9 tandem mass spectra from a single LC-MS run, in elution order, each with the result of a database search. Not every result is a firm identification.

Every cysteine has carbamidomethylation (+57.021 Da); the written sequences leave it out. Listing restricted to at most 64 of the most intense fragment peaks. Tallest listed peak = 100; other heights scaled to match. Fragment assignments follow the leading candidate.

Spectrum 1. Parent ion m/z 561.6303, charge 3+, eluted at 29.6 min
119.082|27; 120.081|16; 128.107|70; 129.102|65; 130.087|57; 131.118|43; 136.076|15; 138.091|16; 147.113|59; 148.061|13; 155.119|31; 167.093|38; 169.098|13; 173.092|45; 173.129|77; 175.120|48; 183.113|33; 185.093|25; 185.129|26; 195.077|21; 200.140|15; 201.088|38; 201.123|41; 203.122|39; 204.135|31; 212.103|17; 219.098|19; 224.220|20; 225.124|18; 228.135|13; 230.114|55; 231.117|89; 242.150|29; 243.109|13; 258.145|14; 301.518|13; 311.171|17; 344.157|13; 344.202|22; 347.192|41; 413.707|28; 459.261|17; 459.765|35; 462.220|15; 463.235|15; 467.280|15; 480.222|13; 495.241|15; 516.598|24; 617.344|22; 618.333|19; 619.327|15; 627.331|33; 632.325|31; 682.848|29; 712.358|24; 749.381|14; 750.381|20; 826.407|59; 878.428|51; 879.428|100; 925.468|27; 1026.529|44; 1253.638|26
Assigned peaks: none made
Peptide: none found

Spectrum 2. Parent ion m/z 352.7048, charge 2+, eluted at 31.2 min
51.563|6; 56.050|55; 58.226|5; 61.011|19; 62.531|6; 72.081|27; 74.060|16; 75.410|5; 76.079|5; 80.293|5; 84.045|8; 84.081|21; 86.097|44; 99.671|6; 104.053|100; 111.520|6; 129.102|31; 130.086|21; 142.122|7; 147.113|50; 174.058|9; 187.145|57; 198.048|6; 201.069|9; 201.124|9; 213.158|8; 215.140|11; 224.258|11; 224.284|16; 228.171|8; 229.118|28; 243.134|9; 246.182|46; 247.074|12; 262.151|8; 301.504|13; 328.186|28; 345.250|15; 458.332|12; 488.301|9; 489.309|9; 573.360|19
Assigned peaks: none made
Peptide: no confident match

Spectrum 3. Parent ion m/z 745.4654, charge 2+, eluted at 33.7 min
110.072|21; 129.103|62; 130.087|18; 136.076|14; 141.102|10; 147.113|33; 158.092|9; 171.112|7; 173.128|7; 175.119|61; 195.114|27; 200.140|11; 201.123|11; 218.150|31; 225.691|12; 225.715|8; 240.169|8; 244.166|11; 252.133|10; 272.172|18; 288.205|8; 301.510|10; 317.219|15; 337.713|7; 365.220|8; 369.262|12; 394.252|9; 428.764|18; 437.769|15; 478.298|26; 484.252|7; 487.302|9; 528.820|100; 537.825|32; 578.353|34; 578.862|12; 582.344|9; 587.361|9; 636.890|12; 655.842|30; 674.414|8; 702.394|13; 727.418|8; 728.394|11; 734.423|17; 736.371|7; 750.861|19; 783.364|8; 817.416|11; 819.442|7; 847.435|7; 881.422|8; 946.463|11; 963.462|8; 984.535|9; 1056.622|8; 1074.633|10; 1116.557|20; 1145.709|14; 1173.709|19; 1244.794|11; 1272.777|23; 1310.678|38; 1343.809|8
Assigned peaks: 528.820 (b(10)-H2O^2+); 129.103 (y(1)-H2O); 578.353 (b(11)-H2O^2+); 147.113 (y(1)); 537.825 (b(10)^2+); 218.150 (y(2)); 478.298 (b(9)-H2O^2+); 1272.777 (b(12)); 110.072 (immonium H); 1173.709 (b(11)); 130.087 (y(1)-NH3); 428.764 (b(8)-H2O^2+); 317.219 (y(3)); 437.769 (b(8)^2+); 1145.709 (a(11)); 369.262 (b(3)); 636.890 (b(12)^2+); 201.123 (y(2)-NH3); 200.140 (y(2)-H2O); 1074.633 (b(10)); 487.302 (b(9)^2+); 394.252 (b(7)^2+); 587.361 (b(11)^2+); 1056.622 (b(10)-H2O); 1343.809 (b(13)); 674.414 (b(6)); 171.112 (VA internal)
Peptide: VLRPHALSVTVVAK
Probability correct: 0.99
Alternatives: nothing close
Share of listed intensity explained: 53%

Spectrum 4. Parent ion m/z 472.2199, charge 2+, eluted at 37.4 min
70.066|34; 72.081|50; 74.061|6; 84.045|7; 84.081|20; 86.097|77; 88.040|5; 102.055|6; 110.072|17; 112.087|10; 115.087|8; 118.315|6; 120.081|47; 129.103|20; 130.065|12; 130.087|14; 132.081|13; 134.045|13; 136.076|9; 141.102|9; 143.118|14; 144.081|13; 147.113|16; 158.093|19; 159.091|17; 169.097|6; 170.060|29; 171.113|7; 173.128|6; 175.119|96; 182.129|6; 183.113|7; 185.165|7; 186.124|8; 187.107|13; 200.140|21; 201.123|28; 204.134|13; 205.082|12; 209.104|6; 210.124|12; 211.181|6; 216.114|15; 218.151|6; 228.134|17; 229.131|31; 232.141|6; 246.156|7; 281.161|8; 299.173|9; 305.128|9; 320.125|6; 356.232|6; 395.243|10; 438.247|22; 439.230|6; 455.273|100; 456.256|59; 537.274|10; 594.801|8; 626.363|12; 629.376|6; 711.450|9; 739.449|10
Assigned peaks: none made
Peptide: no peptide assigned

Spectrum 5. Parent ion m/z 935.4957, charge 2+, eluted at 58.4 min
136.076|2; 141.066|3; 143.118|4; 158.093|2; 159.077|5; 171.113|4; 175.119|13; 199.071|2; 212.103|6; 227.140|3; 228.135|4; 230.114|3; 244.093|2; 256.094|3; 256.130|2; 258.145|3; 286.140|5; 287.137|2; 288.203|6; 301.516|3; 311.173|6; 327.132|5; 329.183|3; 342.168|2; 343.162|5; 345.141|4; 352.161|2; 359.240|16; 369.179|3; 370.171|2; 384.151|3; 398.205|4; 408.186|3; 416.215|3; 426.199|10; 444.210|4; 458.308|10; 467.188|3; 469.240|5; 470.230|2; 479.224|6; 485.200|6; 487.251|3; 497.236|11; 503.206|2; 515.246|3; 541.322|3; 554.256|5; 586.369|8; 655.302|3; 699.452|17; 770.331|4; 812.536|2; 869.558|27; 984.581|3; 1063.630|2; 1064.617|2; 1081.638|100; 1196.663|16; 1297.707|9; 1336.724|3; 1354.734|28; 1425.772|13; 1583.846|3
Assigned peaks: none made
Peptide: unassigned

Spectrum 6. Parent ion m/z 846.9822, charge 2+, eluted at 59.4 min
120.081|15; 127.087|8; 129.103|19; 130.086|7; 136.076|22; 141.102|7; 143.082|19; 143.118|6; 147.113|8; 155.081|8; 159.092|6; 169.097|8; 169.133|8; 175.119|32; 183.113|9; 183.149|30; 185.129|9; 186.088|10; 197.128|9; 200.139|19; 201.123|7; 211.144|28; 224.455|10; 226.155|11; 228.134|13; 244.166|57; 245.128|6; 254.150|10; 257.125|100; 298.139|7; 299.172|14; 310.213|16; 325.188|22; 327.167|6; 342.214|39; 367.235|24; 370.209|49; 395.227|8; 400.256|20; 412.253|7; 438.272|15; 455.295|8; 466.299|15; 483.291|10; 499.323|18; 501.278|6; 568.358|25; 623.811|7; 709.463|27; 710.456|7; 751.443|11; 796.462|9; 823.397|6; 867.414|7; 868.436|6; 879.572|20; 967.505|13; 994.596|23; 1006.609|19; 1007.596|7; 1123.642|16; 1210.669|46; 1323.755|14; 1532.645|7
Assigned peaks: none made
Peptide: unassigned

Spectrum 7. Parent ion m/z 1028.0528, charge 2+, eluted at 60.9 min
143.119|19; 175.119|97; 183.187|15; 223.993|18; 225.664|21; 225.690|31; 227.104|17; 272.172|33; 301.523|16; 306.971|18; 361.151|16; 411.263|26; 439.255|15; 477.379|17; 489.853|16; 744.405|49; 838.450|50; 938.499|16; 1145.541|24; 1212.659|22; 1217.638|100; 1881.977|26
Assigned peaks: none made
Peptide: unassigned

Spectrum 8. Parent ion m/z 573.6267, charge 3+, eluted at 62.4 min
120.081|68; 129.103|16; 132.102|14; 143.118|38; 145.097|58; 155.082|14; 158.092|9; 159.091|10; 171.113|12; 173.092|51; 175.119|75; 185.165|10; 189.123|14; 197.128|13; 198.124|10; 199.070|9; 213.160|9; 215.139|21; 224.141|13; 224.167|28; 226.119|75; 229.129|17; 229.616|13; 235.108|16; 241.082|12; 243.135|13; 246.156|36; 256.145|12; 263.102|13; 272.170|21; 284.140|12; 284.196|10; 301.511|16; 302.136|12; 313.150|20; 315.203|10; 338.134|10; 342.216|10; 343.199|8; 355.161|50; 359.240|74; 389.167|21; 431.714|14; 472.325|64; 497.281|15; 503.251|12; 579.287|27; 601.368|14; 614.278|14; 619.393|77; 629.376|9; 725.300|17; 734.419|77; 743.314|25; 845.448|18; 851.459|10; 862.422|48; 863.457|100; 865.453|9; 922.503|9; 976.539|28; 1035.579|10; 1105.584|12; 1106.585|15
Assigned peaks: none made
Peptide: unassigned

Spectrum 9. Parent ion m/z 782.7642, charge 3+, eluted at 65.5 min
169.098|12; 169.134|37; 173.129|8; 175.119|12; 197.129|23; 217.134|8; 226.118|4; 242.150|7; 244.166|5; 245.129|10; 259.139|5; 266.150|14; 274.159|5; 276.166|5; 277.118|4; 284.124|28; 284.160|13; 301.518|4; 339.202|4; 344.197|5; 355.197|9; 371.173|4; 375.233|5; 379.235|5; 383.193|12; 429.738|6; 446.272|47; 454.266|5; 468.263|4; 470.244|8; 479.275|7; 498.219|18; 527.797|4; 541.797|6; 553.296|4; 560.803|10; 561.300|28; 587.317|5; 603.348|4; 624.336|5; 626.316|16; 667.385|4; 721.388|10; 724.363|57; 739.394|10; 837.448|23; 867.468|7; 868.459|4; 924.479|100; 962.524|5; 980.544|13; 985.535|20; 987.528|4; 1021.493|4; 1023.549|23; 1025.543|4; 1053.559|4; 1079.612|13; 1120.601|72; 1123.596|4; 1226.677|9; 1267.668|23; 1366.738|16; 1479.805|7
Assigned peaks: none made
Peptide: no reliable match

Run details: Derived from Streptomyces peucetius subsp. caesius. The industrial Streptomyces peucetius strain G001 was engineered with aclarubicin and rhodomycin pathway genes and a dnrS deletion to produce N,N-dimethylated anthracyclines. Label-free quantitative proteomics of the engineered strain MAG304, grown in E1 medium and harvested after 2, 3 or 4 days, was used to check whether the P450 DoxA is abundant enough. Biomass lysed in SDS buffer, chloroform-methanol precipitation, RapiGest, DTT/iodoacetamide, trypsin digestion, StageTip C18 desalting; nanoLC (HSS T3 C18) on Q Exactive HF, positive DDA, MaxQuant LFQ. enzyme=trypsin. Fragmentation: HCD; instrument: Q Exactive HF.